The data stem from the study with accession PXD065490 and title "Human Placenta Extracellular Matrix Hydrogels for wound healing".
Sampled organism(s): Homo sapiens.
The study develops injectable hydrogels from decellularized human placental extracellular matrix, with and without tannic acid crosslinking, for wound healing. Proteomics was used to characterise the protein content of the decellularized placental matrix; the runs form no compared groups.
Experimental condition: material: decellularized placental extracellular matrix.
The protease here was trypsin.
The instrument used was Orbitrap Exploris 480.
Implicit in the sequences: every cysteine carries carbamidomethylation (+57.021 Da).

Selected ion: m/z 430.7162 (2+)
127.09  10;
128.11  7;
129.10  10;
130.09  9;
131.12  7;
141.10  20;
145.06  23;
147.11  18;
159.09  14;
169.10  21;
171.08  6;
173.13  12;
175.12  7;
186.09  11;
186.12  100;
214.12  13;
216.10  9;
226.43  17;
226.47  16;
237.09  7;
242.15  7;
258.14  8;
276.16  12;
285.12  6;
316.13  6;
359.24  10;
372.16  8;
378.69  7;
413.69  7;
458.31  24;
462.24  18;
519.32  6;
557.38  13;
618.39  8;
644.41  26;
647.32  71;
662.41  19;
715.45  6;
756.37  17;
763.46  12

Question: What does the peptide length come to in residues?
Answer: A total of 7 residues.

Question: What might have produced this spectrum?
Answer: NVGQWEK [95%]

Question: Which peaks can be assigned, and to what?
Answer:
y1-H2O+	129.10
y1-NH3+	130.09
y1+	147.11
Imm-W	159.09
a2+	186.12
b2+	214.12
y2-H2O+	258.14
y2+	276.16
int. WE	316.13
y3+	462.24
y5+	647.32
Probably co-isolated: SGASVVAIR, charge 2, m/z 430.25; its peaks: b2+ 145.06, y1+ 175.12, b3+ 216.10, y3+ 359.24, y4+ 458.31, y5+ 557.38, y6+ 644.41, y7+ 715.45